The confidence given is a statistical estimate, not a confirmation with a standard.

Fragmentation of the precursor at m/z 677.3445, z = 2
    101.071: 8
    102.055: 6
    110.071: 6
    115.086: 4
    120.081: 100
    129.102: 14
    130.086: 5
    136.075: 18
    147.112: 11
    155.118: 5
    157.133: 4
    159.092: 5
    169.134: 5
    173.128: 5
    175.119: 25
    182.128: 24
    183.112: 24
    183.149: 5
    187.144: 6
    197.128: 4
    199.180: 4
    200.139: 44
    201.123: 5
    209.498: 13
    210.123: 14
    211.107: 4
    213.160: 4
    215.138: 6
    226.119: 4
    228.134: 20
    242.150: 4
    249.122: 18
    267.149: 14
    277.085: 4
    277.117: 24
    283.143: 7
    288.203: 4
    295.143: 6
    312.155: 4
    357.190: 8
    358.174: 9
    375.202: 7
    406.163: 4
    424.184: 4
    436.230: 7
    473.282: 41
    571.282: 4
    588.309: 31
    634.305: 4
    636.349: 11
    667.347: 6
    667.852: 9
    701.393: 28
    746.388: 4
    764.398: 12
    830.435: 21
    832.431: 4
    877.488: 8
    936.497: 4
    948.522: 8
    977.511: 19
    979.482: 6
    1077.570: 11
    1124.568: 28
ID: FEEALQSIFNR
Certainty: 0.99
Calculated monoisotopic mass: 1352.6725 Da; Explained intensity: 32%; Cleavages seen: 7 of 10; Protein's organism: Mus musculus
Marked peaks:
- 101.07: immonium Q
- 102.06: immonium E
- 120.08: immonium F
- 175.12: y(1)
- 249.12: a(2)
- 277.12: b(2)
- 375.20: int IFN
- 406.16: b(3)
- 436.23: y(3)
- 636.35: y(5)
- 746.39: y(6)-H2O
- 764.40: y(6)
- 877.49: y(7)
- 948.52: y(8)
- 1077.57: y(9)

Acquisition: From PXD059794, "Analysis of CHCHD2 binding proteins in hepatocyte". The specimen is from Mus musculus. The study seeks proteins that bind CHCHD2 in liver cells. Human CHCHD2 was overexpressed in primary mouse hepatocytes by adenovirus, and lysates were immunoprecipitated with an anti-CHCHD2 antibody or with rabbit IgG as a control. Bound proteins were identified by proteomics. The proteins underwent trypsin digestion. Instrument of acquisition: Q Exactive HF.